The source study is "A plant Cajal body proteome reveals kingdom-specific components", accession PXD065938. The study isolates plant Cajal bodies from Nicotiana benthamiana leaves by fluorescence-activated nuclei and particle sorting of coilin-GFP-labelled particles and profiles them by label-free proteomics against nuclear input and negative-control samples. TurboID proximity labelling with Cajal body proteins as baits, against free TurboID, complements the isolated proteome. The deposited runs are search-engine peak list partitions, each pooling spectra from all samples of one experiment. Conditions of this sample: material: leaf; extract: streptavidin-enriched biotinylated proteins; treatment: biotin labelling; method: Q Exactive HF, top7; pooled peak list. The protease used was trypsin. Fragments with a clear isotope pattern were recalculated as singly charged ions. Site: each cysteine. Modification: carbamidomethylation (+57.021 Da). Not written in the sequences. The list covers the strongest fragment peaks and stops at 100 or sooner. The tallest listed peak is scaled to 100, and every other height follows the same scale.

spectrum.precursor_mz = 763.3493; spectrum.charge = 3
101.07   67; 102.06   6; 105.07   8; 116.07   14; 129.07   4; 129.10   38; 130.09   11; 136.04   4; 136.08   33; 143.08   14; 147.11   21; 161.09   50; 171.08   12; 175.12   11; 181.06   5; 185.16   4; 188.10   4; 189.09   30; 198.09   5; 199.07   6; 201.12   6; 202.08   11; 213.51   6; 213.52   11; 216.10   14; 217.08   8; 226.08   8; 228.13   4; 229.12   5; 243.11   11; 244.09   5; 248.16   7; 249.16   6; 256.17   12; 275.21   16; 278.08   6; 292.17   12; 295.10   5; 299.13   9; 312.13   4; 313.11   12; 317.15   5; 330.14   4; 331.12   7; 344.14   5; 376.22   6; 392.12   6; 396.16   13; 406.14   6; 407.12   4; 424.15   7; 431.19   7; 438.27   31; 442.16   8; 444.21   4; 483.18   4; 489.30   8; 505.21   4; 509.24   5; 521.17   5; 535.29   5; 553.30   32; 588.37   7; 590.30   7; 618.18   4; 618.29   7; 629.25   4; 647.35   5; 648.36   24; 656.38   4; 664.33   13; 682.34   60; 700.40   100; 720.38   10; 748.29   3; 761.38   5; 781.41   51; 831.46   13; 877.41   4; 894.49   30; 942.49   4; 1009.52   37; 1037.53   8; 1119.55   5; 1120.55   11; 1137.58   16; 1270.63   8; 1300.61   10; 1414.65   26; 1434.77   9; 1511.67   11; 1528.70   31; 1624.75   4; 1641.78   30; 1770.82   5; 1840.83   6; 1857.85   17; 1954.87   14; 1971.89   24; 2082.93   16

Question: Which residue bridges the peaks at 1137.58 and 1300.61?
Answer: A difference of 163.03 is observed; it matches methionine (M) with dioxidation, residue mass 163.03.

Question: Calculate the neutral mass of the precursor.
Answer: 2287.026 Da [(m/z − 1.00728) × 3].

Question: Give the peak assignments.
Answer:
ion	m/z
imm(Q)	101.07
y5	682.34
y6	781.41
a2	161.09
y1-H2O	129.10
y8	1009.52
imm(Y)	136.08
y4	553.30
y12	1528.70
y3	438.27
y7	894.49
y13	1641.78
b2	189.09
y11	1414.65
y16	1971.89
y1	147.11
y15	1857.85
y2	275.21
y17-NH3	2082.93
y9	1137.58
int SQ	216.10
y16-NH3	1954.87
y5-H2O	664.33
int NSE-H2O	313.11
b2-H2O	171.08
int YK	292.17
y12-NH3	1511.67
int NS	202.08
y1-NH3	130.09
int QN	243.11
y9-NH3	1120.55
y10	1300.61
b3-H2O	299.13
int SE	217.08
int NSE	331.12
b4	431.19
int SE-H2O	199.07
int DL-CO	201.12
imm(E)	102.06
int NNM[Dioxidation]	392.12
int NM[Dioxidation]Q	406.14
int NM[Dioxidation]	278.08
y15-NH3	1840.83
int NM[Dioxidation]QD	521.17
int VED	344.14
int SQ-H2O	198.09
int QD	244.09
y14	1770.82
int DL	229.12
b3	317.15
y4-H2O	535.29
int M[Dioxidation]QD	407.12
y14-NH3²⁺	877.41
y13-NH3	1624.75
int SQN	330.14
int LNNM[Dioxidation]	505.21
b6-H2O	629.25
int LN	228.13
int SQN-H2O	312.13
int SQ-CO	188.10
int NSEL	444.21

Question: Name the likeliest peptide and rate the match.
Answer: TSQNSELNNM[Dioxidation]QDLVEDYKK (high)

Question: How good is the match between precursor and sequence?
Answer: With a calculated m/z of 763.3497, the error comes to -0.6 ppm.